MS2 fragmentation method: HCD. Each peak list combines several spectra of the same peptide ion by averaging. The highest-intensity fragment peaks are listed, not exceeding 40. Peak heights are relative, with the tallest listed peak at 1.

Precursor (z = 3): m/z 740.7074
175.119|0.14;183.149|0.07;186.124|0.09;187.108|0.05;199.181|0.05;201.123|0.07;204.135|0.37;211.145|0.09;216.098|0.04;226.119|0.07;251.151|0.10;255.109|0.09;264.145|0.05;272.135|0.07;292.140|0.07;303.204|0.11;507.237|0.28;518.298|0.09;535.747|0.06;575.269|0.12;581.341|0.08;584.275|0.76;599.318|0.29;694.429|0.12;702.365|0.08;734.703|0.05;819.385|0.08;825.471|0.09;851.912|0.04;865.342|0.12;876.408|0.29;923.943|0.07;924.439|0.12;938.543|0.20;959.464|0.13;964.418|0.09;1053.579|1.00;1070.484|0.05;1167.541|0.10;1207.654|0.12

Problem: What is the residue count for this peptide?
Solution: Length: 22 residues.

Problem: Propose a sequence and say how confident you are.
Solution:
- DRPIVIMLDPGHGGEDSGAVGK 99%

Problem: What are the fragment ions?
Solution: PI-CO internal = 183.15, y2-H2O = 186.12, y2-NH3 = 187.11, y2 = 204.14, PI internal = 211.15, SGA internal = 216.10, b2-NH3 = 255.11, b2 = 272.14, PGH internal = 292.14, y3 = 303.20, y11(2+) = 507.24, y6 = 518.30, y12(2+) = 535.75, y13-H2O(2+) = 575.27, b5 = 581.34, y13(2+) = 584.28, b6 = 694.43, y21(3+) = 702.37, prec-H2O(3+) = 734.70, y9 = 819.39, b7 = 825.47, b16(2+) = 851.91, y10 = 876.41, b18(2+) = 923.94, b18(2+) iso1 = 924.44, b8 = 938.54, b19(2+) = 959.46, b9 = 1053.58, y12 = 1070.48, y13 = 1167.54, b11 = 1207.65